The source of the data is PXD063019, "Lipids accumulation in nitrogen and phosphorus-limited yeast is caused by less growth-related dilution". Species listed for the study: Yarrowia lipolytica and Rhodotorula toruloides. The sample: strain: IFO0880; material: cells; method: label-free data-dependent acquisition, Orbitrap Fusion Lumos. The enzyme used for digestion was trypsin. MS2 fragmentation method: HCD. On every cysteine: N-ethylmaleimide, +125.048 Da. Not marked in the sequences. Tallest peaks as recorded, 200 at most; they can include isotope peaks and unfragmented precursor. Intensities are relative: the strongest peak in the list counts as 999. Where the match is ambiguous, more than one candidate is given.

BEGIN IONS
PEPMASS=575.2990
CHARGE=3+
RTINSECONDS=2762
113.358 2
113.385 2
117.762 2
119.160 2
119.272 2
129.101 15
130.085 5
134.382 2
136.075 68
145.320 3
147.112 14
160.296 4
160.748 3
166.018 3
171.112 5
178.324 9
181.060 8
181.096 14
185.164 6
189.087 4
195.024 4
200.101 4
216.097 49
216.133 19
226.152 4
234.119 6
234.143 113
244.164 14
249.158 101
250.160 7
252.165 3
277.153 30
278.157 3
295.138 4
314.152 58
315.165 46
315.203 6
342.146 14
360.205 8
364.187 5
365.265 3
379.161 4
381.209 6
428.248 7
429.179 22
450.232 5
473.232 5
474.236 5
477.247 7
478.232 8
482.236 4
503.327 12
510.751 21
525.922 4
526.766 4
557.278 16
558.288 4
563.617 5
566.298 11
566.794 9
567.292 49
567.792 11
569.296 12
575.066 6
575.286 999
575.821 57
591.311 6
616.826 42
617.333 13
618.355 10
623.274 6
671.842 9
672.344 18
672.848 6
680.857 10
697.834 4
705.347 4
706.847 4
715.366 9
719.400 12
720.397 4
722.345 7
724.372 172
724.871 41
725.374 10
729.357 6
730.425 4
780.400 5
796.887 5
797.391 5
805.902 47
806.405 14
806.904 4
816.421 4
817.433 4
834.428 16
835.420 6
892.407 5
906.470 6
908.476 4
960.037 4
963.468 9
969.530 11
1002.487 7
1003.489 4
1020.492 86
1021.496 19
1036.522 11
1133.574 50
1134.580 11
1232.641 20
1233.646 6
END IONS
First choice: LYSQVIGEDTDSLRK
Probability: 99%
Other candidates: -
Calculated mass: 1722.8788 Da; Error: -2.1 ppm; Bonds covered: 12 of 14; Precursor neutral mass: 1722.875 Da; Order not shown by the fragments: S12-R14
Explained peaks: y1 147.11, y4 503.33, y4(2+) 252.17, y5 618.36, y6 719.40, y6(2+) 360.21, y7 834.43, y8 963.47, y8(2+) 482.24, y9 1020.49, y9(2+) 510.75, y10 1133.57, y10(2+) 567.29, y11 1232.64, y11(2+) 616.83, y12(2+) 680.86, y13(2+) 724.37, y14(2+) 805.90, b2 277.15, b3 364.19, b5 591.31, y1-H2O 129.10, y1-NH3 130.09, y7-H2O 816.42, y8-H2O(2+) 473.23, y9-H2O 1002.49, y12-H2O(2+) 671.84, y12-NH3(2+) 672.34, y13-H2O(2+) 715.37, y14-H2O(2+) 796.89, b4-H2O 474.24, a2 249.16, precursor-H2O(3+) 569.30, int. IG 171.11, int. SQ 216.10, int. SQV 315.17, int. YSQ 379.16, int. SQVI 428.25, imm(Y) 136.08, a2+i 250.16, b2+i 278.16, y10(2+)+i 567.79, y11(2+)+i 617.33, y12-NH3(2+)+i 672.85, y6+i 720.40, y13(2+)+i 724.87, y13(2+)+2i 725.37, y14-H2O(2+)+i 797.39, y14(2+)+i 806.41, y14(2+)+2i 806.90, y9-H2O+i 1003.49, y9+i 1021.50, y10+i 1134.58, y11+i 1233.65